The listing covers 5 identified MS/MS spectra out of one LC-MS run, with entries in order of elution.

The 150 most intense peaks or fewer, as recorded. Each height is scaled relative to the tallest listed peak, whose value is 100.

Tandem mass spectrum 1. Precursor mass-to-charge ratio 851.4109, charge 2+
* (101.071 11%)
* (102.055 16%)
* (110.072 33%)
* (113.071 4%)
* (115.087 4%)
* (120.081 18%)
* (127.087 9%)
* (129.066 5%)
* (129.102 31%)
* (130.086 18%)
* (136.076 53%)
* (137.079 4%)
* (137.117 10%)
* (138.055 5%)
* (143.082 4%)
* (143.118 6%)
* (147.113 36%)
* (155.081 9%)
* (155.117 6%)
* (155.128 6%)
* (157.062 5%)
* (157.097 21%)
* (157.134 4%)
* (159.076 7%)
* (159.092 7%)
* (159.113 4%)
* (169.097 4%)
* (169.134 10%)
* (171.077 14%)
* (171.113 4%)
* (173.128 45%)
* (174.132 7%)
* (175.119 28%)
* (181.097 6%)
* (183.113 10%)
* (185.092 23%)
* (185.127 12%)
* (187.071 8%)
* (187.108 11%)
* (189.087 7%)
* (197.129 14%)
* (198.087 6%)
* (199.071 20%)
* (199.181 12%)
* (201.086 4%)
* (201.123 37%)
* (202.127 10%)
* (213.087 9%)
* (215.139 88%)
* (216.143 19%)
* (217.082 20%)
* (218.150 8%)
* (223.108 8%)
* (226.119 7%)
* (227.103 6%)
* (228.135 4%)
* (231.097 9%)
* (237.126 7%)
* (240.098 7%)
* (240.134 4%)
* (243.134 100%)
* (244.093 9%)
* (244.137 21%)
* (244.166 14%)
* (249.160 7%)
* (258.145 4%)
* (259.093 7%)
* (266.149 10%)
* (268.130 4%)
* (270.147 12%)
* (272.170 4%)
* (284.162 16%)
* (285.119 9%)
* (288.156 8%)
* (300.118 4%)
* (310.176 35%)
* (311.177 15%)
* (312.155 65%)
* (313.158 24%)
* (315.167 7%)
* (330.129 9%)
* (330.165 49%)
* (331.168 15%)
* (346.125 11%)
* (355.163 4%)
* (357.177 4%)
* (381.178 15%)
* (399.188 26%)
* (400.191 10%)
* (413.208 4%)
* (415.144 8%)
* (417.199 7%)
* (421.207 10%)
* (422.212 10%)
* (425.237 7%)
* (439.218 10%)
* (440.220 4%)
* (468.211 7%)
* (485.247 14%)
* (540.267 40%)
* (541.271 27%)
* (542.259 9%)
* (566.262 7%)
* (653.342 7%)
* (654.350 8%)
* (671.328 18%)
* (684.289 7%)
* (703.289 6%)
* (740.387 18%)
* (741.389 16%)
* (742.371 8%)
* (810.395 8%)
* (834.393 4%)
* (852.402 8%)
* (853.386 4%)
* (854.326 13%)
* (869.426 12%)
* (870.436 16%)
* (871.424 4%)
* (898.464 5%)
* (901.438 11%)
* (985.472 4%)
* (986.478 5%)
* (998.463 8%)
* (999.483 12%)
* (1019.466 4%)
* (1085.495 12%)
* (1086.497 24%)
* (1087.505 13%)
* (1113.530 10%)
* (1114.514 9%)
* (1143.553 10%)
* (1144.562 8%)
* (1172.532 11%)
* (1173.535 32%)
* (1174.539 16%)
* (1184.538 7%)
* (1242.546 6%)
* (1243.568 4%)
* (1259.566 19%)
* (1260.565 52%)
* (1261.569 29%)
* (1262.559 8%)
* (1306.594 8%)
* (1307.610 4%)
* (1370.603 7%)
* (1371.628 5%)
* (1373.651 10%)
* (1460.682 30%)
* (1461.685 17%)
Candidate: IESLSSSEESITEYK (99%)
PTMs: none
Theoretical neutral mass: 1700.7992 Da
Matched intensity: 40%
Precursor neutral mass: 1700.807 Da
Fragment ions:
147.113: y1+
310.176: y2+
439.218: y3+
540.267: y4+
653.342: y5+
740.387: y6+
869.426: y7+
998.463: y8+
1085.495: y9+
1172.532: y10+
1259.566: y11+
243.134: b2+
330.165: b3+
129.102: y1-H2O+
130.086: y1-NH3+
421.207: y3-H2O+
1242.546: y11-NH3+
312.155: b3-H2O+
425.237: b4-H2O+
215.139: a2+
288.156: internal SLS
346.125: internal SEE
417.199: internal ESLS
102.055: immonium E
136.076: immonium Y
137.079: immonium Y iso1
216.143: a2+ iso1
244.137: b2+ iso1
311.177: y2+ iso1
313.158: b3-H2O+ iso1
331.168: b3+ iso1
440.220: y3+ iso1
541.271: y4+ iso1
741.389: y6+ iso1

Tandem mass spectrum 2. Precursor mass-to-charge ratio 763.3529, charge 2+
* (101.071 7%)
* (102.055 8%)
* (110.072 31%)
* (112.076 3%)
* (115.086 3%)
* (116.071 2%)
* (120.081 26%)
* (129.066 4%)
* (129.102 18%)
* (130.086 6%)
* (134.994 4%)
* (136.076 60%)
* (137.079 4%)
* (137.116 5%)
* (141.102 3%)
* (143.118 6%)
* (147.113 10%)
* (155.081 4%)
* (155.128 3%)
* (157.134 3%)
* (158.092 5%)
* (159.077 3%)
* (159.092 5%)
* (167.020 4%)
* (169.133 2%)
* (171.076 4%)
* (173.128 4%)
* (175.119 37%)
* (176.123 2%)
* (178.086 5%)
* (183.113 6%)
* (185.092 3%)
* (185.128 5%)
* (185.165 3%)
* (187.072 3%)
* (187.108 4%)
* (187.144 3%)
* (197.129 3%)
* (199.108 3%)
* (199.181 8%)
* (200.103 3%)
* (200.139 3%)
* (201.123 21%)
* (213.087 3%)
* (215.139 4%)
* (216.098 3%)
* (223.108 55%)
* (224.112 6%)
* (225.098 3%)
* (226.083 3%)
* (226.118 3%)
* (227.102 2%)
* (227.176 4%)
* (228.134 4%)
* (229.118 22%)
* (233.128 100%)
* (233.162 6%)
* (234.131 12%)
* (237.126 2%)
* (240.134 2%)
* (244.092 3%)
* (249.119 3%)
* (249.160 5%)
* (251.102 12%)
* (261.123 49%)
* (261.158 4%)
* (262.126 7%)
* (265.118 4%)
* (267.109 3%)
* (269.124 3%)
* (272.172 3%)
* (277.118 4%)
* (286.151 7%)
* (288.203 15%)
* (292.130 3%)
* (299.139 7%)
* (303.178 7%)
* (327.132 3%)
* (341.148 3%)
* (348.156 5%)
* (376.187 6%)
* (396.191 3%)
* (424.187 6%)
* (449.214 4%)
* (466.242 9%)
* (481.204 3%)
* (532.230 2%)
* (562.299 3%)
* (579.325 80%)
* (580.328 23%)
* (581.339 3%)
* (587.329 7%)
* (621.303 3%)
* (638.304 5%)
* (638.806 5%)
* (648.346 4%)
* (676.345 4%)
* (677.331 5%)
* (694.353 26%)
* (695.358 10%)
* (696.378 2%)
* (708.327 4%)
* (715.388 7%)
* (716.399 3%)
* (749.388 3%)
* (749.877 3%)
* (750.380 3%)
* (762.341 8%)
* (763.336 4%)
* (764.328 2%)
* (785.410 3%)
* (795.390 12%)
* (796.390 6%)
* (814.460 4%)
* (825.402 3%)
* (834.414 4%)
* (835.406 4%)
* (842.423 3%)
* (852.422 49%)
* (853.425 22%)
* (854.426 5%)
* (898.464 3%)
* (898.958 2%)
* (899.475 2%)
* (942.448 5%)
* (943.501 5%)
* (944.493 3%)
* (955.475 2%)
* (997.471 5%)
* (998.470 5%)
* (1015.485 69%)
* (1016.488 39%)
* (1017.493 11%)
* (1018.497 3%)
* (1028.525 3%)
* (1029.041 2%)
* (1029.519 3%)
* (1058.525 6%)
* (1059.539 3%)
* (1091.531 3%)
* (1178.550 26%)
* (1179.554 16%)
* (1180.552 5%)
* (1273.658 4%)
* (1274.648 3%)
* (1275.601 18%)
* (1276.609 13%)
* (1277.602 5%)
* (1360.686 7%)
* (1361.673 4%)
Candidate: SYPYYGTN(deam)LYQR (99%)
PTMs: deamidation on N8
Theoretical neutral mass: 1524.6885 Da
Matched intensity: 66%
Precursor neutral mass: 1524.691 Da
Fragment ions:
175.119: y1+
303.178: y2+
466.242: y3+
579.325: y4+
694.353: y5+
852.422: y7+
1015.485: y8+
1178.550: y9+
1275.601: y10+
638.304: y10++
251.102: b2+
348.156: b3+
158.092: y1-NH3+
286.151: y2-NH3+
449.214: y3-NH3+
562.299: y4-NH3+
677.331: y5-NH3+
834.414: y7-H2O+
997.471: y8-H2O+
223.108: a2+
159.077: internal GT
201.123: internal N(deam)L-CO
229.118: internal N(deam)L
233.128: internal YP-CO
261.123: internal YP
292.130: internal YQ
299.139: internal YY-CO
327.132: internal YY
424.187: internal YPY
101.071: immonium Q
136.076: immonium Y
137.079: immonium Y iso1
176.123: y1+ iso1
224.112: a2+ iso1
234.131: internal YP-CO iso1
262.126: internal YP iso1
580.328: y4+ iso1
638.806: y10++ iso1
695.358: y5+ iso1
853.425: y7+ iso1
854.426: y7+ iso2
998.470: y8-H2O+ iso1
1016.488: y8+ iso1
1017.493: y8+ iso2
1018.497: y8+ iso3
1179.554: y9+ iso1
1180.552: y9+ iso2
1276.609: y10+ iso1
1277.602: y10+ iso2

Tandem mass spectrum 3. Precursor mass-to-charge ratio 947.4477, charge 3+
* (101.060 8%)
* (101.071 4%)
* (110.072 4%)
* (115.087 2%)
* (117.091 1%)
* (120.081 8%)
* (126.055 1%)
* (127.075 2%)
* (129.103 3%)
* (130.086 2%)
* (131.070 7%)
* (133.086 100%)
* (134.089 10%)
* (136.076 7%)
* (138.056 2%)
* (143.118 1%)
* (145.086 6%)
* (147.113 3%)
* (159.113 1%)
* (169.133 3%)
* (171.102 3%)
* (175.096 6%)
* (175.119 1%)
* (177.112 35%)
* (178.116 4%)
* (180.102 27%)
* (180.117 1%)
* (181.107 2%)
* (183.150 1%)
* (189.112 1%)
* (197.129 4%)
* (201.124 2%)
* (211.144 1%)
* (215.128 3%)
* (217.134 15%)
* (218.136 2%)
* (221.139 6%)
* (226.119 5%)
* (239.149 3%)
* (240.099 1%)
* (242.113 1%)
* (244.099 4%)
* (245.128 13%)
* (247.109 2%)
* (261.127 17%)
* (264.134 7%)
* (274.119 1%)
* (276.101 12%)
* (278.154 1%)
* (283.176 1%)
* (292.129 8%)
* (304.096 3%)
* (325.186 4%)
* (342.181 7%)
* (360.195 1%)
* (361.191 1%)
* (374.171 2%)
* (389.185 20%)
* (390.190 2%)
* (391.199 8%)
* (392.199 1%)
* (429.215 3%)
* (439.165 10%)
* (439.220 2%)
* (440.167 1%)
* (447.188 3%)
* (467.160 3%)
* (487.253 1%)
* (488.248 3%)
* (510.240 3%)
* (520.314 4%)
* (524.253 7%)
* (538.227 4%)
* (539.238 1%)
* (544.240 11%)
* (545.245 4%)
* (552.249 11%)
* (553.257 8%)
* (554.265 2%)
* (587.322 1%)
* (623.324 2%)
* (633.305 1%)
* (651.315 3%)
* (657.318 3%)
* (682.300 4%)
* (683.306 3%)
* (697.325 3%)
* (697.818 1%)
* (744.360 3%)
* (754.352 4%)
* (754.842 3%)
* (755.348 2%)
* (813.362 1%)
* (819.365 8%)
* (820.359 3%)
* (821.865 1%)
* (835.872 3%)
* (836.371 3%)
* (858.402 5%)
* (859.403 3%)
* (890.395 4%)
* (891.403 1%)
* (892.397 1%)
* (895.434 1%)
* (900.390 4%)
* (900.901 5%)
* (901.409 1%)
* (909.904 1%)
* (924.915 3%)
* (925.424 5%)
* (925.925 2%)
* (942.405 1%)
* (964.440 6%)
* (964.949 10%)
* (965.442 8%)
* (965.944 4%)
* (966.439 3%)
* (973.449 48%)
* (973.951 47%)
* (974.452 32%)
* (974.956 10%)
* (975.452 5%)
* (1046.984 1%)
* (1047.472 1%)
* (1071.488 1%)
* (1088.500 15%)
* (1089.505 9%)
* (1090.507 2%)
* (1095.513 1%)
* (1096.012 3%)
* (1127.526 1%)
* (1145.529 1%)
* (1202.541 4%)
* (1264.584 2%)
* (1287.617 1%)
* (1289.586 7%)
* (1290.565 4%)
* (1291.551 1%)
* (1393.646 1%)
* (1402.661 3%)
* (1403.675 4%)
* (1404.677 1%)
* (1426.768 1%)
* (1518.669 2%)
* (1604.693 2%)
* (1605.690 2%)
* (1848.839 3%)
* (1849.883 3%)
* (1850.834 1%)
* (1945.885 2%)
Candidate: IM(ox)QYVPFPPFSDISNPTAHENYEK (99%)
PTMs: oxidation on M2
Theoretical neutral mass: 2839.3163 Da
Matched intensity: 48%
Precursor neutral mass: 2839.321 Da
Fragment ions:
147.113: y1+
439.220: y3+
682.300: y5+
819.365: y6+
890.395: y7+
1088.500: y9+
1202.541: y10+
1289.586: y11+
1402.661: y12+
1848.839: y16+
924.915: y16++
1945.885: y17+
973.449: y17++
1046.984: y18++
1095.513: y19++
261.127: b2+
389.185: b3+
552.249: b4+
651.315: b5+
895.434: b7+
1849.883: b16+
129.103: y1-H2O+
130.086: y1-NH3+
964.440: y17-H2O++
197.129: b2-CH4SO+
325.186: b3-CH4SO+
488.248: b4-CH4SO+
587.322: b5-CH4SO+
633.305: b5-H2O+
361.191: a3+
524.253: a4+
623.324: a5+
342.181: internal PFP
391.199: internal QYV
429.215: internal PPFS
439.165: internal M(ox)QY
447.188: internal PFSD
544.240: internal PPFSD
101.071: immonium Q
110.072: immonium H
120.081: immonium F
136.076: immonium Y
390.190: b3+ iso1
392.199: internal QYV iso1
440.167: internal M(ox)QY iso1
545.245: internal PPFSD iso1
683.306: y5+ iso1
891.403: y7+ iso1
925.424: y16++ iso1
925.925: y16++ iso2
964.949: y17-H2O++ iso1
965.442: y17-H2O++ iso2
965.944: y17-H2O++ iso3
973.951: y17++ iso1
974.452: y17++ iso2
974.956: y17++ iso3
1089.505: y9+ iso1
1090.507: y9+ iso2
1096.012: y19++ iso1
1403.675: y12+ iso1
1404.677: y12+ iso2

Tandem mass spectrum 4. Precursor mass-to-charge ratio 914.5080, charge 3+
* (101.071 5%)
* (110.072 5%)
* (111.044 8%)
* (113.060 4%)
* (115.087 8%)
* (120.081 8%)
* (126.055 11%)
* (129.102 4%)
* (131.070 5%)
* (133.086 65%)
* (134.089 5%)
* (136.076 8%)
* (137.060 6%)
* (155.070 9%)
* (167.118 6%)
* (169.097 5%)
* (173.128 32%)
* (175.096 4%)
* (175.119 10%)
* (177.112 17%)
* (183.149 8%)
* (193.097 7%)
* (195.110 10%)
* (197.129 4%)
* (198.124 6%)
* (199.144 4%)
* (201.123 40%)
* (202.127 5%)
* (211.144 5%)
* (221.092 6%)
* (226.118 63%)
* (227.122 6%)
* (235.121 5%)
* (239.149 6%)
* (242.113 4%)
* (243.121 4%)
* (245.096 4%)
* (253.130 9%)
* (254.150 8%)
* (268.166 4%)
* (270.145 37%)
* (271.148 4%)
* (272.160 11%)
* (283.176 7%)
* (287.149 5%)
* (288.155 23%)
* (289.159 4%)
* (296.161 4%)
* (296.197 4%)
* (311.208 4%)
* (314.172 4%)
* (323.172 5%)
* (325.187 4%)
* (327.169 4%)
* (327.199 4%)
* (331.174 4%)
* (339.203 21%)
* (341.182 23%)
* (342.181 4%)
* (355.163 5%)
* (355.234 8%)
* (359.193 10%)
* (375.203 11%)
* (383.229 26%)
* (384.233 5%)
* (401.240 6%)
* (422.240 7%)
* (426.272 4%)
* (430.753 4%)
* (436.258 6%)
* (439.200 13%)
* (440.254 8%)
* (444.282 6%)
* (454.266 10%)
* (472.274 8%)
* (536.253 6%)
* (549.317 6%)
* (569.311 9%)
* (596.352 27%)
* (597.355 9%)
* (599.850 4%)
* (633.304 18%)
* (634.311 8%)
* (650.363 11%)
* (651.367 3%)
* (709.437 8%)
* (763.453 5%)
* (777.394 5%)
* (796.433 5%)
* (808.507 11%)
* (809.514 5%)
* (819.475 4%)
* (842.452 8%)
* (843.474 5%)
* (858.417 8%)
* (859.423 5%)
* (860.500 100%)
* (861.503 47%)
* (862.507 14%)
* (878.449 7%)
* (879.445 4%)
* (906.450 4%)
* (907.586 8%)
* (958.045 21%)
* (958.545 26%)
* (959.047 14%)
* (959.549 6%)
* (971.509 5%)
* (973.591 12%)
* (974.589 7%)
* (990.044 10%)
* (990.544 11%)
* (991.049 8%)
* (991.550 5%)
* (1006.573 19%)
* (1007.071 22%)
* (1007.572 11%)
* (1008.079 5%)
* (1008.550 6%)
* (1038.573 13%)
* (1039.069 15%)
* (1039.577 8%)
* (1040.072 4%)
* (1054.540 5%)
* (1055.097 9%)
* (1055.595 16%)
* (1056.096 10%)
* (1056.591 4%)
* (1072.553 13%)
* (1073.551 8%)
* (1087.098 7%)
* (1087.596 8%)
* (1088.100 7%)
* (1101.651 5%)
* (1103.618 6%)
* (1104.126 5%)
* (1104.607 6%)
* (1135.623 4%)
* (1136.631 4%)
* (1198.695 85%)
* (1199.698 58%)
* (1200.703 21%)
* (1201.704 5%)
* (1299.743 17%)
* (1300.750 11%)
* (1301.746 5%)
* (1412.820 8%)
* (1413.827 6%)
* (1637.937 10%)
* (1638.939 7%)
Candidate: SISIAPPPPPM(ox)PQLTPQIPLTGFVAR (99%)
PTMs: oxidation on M11
Theoretical neutral mass: 2740.4986 Da
Matched intensity: 70%
Precursor neutral mass: 2740.502 Da
Fragment ions:
175.119: y1+
549.317: y5+
650.363: y6+
763.453: y7+
430.753: y8++
973.591: y9+
1101.651: y10+
1198.695: y11+
599.850: y11++
1299.743: y12+
1412.820: y13+
1637.937: y15+
819.475: y15++
990.044: y18++
1038.573: y19++
1087.098: y20++
1135.623: y21++
201.123: b2+
288.155: b3+
401.240: b4+
472.274: b5+
860.500: b9+
843.474: y8-NH3+
422.240: y8-NH3++
958.045: y18-CH4SO++
1006.573: y19-CH4SO++
1055.097: y20-CH4SO++
1103.618: y21-CH4SO++
270.145: b3-H2O+
383.229: b4-H2O+
454.266: b5-H2O+
173.128: a2+
444.282: a5+
169.097: internal AP
183.149: internal IP-CO
198.124: internal PQ-CO
211.144: internal IP
226.118: internal PQ
245.096: internal PM(ox)
254.150: internal SIA-H2O
272.160: internal SIA
327.169: internal TPQ
339.203: internal PQL
375.203: internal GFVA
436.258: internal PQIP
439.200: internal PPPM(ox)
440.254: internal PQLT
536.253: internal PPPPM(ox)
633.304: internal PPPPPM(ox)
101.071: immonium Q
120.081: immonium F
202.127: b2+ iso1
227.122: internal PQ iso1
271.148: b3-H2O+ iso1
289.159: b3+ iso1
384.233: b4-H2O+ iso1
634.311: internal PPPPPM(ox) iso1
651.367: y6+ iso1
861.503: b9+ iso1
862.507: b9+ iso2
958.545: y18-CH4SO++ iso1
959.047: y18-CH4SO++ iso2
959.549: y18-CH4SO++ iso3
974.589: y9+ iso1
990.544: y18++ iso1
991.049: y18++ iso2
991.550: y18++ iso3
1007.071: y19-CH4SO++ iso1
1007.572: y19-CH4SO++ iso2
1008.079: y19-CH4SO++ iso3
1039.069: y19++ iso1
1039.577: y19++ iso2
1040.072: y19++ iso3
1055.595: y20-CH4SO++ iso1
1056.096: y20-CH4SO++ iso2
1056.591: y20-CH4SO++ iso3
1087.596: y20++ iso1
1088.100: y20++ iso2
1104.126: y21-CH4SO++ iso1
1199.698: y11+ iso1
1200.703: y11+ iso2
1201.704: y11+ iso3
1300.750: y12+ iso1
1301.746: y12+ iso2
1413.827: y13+ iso1
1638.939: y15+ iso1

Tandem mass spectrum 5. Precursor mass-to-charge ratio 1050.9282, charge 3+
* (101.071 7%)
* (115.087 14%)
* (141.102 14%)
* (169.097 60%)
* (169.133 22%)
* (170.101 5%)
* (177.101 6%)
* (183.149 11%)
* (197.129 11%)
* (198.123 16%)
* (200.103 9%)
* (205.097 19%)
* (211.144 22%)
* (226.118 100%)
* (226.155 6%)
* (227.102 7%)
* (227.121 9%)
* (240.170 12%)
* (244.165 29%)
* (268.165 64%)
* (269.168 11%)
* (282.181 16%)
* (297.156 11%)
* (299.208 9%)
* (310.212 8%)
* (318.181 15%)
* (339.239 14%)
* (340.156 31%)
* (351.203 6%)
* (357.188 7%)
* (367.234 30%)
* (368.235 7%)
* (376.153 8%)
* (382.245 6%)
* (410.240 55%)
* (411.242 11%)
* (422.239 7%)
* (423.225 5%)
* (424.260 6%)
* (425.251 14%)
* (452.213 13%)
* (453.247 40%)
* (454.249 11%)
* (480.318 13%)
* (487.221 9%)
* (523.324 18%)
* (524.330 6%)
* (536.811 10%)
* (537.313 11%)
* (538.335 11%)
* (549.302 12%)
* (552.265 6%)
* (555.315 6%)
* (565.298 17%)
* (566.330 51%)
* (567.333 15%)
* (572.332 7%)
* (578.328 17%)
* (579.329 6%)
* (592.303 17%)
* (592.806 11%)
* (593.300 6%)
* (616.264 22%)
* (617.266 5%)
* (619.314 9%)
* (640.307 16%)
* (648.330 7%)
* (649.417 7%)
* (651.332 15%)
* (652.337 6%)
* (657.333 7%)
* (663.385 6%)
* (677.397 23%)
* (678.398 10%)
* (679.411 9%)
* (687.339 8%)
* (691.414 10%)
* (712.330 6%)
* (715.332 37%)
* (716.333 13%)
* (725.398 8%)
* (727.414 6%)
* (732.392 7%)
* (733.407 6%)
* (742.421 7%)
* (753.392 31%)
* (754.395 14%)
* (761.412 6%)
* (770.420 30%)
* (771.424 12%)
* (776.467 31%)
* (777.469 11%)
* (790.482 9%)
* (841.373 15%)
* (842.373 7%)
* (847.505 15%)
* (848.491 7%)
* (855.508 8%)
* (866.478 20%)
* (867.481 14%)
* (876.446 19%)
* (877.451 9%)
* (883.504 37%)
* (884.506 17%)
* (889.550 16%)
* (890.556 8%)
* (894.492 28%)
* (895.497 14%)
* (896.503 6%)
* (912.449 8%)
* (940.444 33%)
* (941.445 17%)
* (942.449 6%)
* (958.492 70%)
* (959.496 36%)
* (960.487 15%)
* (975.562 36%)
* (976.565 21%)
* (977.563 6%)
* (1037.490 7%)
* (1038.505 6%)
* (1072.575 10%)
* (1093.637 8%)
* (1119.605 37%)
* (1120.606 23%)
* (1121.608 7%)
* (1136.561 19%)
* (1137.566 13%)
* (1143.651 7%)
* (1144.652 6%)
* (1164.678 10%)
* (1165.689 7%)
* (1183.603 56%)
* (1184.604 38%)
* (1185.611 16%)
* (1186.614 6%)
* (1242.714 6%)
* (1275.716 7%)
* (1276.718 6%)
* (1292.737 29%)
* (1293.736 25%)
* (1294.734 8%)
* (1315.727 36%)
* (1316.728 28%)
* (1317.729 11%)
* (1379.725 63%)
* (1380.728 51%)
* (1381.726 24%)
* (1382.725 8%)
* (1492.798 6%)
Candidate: GFLPQNILPLAQPAVVLPVPQPEIM(ox)EVPK (99%)
PTMs: oxidation on M25
Theoretical neutral mass: 3149.7563 Da
Matched intensity: 61%
Precursor neutral mass: 3149.763 Da
Fragment ions:
244.165: y2+
619.314: y5+
732.392: y6+
958.492: y8+
1183.603: y10+
592.303: y10++
1379.725: y12+
1492.798: y13+
205.097: b2+
318.181: b3+
657.333: b6+
770.420: b7+
883.504: b8+
1093.637: b10+
1164.678: b11+
1292.737: b12+
226.155: y2-H2O+
555.315: y5-CH4SO+
894.492: y8-CH4SO+
1119.605: y10-CH4SO+
1315.727: y12-CH4SO+
640.307: b6-NH3+
753.392: b7-NH3+
866.478: b8-NH3+
1275.716: b12-NH3+
177.101: a2+
742.421: a7+
855.508: a8+
268.165: internal PAV
282.181: internal PLA
297.156: internal AQP
310.212: internal VLP
367.234: internal PAVV
376.153: internal M(ox)EV
410.240: internal PLAQ
422.239: internal PVPQ
452.213: internal PQPE
453.247: internal LPQN
480.318: internal PAVVL
487.221: internal PEIM(ox)
565.298: internal PQPEI
566.330: internal PQNIL
578.328: internal PLAQPA
616.264: internal PEIM(ox)E
663.385: internal PQNILP
712.330: internal PQPEIM(ox)
715.332: internal PEIM(ox)EV
101.071: immonium Q
269.168: internal PAV iso1
368.235: internal PAVV iso1
411.242: internal PLAQ iso1
454.249: internal LPQN iso1
567.333: internal PQNIL iso1
579.329: internal PLAQPA iso1
592.806: y10++ iso1
617.266: internal PEIM(ox)E iso1
716.333: internal PEIM(ox)EV iso1
754.395: b7-NH3+ iso1
771.424: b7+ iso1
867.481: b8-NH3+ iso1
884.506: b8+ iso1
895.497: y8-CH4SO+ iso1
896.503: y8-CH4SO+ iso2
959.496: y8+ iso1
1120.606: y10-CH4SO+ iso1
1121.608: y10-CH4SO+ iso2
1165.689: b11+ iso1
1184.604: y10+ iso1
1185.611: y10+ iso2
1186.614: y10+ iso3
1276.718: b12-NH3+ iso1
1293.736: b12+ iso1
1294.734: b12+ iso2
1316.728: y12-CH4SO+ iso1
1317.729: y12-CH4SO+ iso2
1380.728: y12+ iso1
1381.726: y12+ iso2
1382.725: y12+ iso3

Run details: Sample organism: Homo sapiens. The fragmentation method was HCD.